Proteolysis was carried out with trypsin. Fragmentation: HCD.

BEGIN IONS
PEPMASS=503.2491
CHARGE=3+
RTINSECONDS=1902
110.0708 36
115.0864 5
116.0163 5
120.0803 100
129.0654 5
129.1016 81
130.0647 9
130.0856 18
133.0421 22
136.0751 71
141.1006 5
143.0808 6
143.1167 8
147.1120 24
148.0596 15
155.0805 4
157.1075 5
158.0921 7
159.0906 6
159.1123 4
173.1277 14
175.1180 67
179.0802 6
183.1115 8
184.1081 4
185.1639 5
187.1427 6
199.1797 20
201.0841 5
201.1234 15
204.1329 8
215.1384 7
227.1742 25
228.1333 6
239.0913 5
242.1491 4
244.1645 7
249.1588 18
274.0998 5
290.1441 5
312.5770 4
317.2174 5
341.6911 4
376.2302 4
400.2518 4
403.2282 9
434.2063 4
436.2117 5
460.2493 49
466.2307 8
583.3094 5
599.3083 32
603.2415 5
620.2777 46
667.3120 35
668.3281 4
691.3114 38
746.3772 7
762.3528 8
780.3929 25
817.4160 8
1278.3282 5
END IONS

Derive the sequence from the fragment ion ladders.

Precursor neutral mass is 1506.725 Da (m/z 503.2491, charge state 3+).

Beginning at water plus a proton (19.018), read the y ions from the C-terminus:
y1 175.1180: +156.1002 = R
y2 290.1441: +115.0261 = D
y3 403.2282: +113.0841 = L/I
y4 460.2493: +57.0211 = G
y5 620.2777: +160.0284 = C(+57.02)
y6 691.3114: +71.0337 = A
y7 762.3528: +71.0414 = A
Interval from the last y ion to the full peptide (MH+): 745.38 = an open gap

Reading the b ions from the N-terminus, with a proton (1.007) as the start:
b 599.3083: +598.3010 = an open gap
b 746.3772: +147.0689 = F
b 817.4160: +71.0388 = A

So far the sequence reads (598.3010 Da)FAAC(cam)GLDR, with masses in place of the unread parts. Any L could be I.

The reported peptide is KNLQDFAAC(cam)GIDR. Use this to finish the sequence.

598.3010 Da is KNLQD, whose residues add up to 598.307.
Calculated mass 1506.725 Da; observed 1506.725 Da.

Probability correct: 99%
Peak annotations: 115.0864 -> internal-AA-CO; 120.0803 -> imm. F; 133.0421 -> imm. C(cam); 143.0808 -> internal-AA; 157.1075 -> y1-H2O+; 158.0921 -> y1-NH3+; 175.1180 -> y1+; 228.1333 -> internal-NL; 242.1491 -> internal-LQ; 290.1441 -> y2+; 403.2282 -> y3+; 460.2493 -> y4+; 599.3083 -> b5+; 620.2777 -> y5+; 667.3120 -> b12++; 691.3114 -> y6+; 746.3772 -> b6+; 762.3528 -> y7+; 817.4160 -> b7+